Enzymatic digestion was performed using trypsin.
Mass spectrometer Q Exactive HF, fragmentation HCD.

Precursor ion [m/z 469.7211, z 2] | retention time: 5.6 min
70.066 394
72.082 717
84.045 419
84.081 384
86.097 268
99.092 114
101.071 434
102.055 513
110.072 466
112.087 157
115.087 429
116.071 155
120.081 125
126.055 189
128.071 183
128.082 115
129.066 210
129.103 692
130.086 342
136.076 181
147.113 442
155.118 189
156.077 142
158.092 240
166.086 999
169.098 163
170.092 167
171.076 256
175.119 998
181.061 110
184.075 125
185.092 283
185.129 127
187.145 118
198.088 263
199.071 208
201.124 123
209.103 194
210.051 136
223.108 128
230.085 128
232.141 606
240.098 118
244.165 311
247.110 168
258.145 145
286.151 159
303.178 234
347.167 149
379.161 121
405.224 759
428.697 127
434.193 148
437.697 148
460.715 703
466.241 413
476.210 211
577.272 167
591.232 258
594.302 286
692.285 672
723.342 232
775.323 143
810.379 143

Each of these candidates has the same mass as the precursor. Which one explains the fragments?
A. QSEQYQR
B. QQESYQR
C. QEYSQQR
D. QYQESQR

Candidate A. For the b and y ions, the match counts are 6 for A, 4 for B, 3 for C and 3 for D.

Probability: 0.99
Fragment assignments:
84.045 → imm E-H2O
101.071 → a1
102.055 → imm E
112.087 → imm R-NH3
136.076 → imm Y
158.092 → y1-NH3
175.119 → y1
198.088 → b2-H2O
199.071 → b2-NH3
286.151 → y2-NH3
303.178 → y2
460.715 → p-H2O++
466.241 → y3
577.272 → y4-NH3
594.302 → y4
723.342 → y5
810.379 → y6